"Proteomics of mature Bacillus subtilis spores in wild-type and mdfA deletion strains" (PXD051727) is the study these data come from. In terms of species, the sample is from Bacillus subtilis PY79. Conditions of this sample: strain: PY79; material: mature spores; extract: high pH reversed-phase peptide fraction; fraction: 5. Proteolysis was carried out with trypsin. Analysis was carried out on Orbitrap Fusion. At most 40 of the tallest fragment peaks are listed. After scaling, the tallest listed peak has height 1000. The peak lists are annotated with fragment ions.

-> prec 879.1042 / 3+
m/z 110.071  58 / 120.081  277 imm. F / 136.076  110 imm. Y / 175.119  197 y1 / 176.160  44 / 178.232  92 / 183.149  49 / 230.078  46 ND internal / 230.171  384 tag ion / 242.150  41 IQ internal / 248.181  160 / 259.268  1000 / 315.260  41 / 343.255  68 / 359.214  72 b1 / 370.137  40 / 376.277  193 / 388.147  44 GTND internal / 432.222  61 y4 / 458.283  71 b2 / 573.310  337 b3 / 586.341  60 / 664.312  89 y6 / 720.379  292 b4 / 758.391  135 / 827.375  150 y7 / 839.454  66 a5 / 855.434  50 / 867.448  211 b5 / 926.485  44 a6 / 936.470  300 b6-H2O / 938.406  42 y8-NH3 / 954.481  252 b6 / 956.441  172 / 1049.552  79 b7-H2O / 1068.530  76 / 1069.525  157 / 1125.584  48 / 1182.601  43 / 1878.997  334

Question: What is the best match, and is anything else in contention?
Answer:
* [TMT6plex]-EVDFFSIGTNDLIQYTMAADR: 99%

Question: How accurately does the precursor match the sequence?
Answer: We calculate m/z 879.1019, so the error is +2.6 ppm.

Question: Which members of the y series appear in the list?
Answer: y1, y4, y6 and y7.

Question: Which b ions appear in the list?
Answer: b1, b2, b3, b4, b5 and b6.